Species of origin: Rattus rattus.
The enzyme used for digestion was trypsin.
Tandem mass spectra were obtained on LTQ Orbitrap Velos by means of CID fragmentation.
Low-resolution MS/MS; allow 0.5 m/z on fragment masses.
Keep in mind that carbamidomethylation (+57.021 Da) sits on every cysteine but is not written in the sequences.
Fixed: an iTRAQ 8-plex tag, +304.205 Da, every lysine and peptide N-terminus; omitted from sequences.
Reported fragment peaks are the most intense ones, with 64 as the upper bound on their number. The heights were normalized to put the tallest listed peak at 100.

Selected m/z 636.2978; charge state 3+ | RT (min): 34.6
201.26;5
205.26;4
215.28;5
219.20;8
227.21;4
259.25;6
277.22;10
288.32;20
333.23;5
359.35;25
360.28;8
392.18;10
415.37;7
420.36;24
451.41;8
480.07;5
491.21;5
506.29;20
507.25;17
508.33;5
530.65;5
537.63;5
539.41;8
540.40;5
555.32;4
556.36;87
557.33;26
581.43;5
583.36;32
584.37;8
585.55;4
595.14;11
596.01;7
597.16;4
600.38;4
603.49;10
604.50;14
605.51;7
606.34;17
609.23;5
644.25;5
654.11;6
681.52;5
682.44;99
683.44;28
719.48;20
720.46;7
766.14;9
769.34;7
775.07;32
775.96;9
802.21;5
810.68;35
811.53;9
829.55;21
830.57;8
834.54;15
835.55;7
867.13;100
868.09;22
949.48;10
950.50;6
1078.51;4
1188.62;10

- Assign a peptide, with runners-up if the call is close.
  DYVM(+15.99)EDDVNM(+15.99)AIR [0.99]

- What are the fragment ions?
  867.13	b12++
682.44	b3
810.68	b11++
775.07	b10++
583.36	b2
683.44	b3 iso1
359.35	y3
420.36	b1
829.55	b4
506.29	y4
288.32	y2
719.48	y6
834.54	y7
604.50	y10-H2O++
595.14	b7++
603.49	y5-NH3
1188.62	b7
949.48	y8
766.14	b10-H2O++
584.37	b2 iso1
830.57	b4 iso1
835.55	y7 iso1
720.46	y6 iso1
950.50	y8 iso1
555.32	a2
1078.51	y9